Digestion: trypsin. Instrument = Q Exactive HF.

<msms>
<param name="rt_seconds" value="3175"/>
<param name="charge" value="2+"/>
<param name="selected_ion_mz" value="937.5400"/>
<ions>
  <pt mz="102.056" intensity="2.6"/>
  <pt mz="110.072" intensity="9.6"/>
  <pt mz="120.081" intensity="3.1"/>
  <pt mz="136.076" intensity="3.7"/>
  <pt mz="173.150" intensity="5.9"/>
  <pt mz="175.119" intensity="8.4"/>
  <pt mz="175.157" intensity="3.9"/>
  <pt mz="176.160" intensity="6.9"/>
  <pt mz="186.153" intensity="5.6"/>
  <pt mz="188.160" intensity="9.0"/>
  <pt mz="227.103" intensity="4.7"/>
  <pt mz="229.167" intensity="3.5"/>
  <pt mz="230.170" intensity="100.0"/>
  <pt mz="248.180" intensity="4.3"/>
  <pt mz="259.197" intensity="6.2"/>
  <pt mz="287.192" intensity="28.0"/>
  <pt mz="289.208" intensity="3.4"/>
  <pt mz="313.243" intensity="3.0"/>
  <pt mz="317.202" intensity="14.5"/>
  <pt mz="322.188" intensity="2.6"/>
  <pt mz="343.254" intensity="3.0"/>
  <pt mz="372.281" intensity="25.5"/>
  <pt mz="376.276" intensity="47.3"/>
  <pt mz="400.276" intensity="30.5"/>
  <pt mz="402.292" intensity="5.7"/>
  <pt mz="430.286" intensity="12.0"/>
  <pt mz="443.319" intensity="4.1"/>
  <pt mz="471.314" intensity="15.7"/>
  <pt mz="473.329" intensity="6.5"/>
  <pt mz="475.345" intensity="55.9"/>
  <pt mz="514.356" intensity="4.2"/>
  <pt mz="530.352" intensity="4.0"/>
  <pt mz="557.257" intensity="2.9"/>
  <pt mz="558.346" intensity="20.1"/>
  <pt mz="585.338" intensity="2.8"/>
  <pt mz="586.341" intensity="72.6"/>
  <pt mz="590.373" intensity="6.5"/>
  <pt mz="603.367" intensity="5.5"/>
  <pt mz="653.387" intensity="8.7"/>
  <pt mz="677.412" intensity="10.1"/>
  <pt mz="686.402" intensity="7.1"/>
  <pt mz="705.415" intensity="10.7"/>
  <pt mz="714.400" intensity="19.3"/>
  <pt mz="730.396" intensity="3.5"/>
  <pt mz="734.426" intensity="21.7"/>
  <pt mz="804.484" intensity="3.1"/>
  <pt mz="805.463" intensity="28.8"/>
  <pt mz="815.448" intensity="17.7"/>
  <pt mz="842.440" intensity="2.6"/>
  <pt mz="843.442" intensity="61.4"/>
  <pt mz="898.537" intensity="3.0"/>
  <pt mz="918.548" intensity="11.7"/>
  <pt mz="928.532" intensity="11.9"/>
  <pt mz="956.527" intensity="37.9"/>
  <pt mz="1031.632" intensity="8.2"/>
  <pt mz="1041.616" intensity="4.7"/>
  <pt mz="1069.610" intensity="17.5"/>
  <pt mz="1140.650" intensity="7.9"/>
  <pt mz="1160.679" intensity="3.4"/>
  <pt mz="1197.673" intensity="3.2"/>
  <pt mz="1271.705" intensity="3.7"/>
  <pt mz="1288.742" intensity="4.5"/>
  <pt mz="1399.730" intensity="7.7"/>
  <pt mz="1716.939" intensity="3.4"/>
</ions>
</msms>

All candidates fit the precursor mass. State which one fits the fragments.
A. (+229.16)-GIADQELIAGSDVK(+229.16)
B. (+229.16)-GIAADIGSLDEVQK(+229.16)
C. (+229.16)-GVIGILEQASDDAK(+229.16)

A; (+229.16)-GIADQELIAGSDVK(+229.16). Ion matches (b and y): 20 for A, 4 for B and 2 for C.

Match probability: 0.99
Fragment matches: 102.056 (imm E) | 230.170 (intact tag) | 259.197 (a1) | 287.192 (b1) | 372.281 (a2) | 376.276 (y1) | 400.276 (b2) | 443.319 (a3) | 471.314 (b3) | 475.345 (y2) | 558.346 (a4) | 586.341 (b4) | 590.373 (y3) | 686.402 (a5) | 714.400 (b5) | 734.426 (y5) | 805.463 (y6) | 815.448 (a6) | 843.442 (b6) | 918.548 (y7) | 928.532 (prec-H2O 2+) | 956.527 (b7) | 1031.632 (y8) | 1041.616 (a8) | 1069.610 (b8) | 1140.650 (b9) | 1160.679 (y9) | 1197.673 (b10) | 1271.705 (y10-NH3) | 1288.742 (y10) | 1399.730 (b12)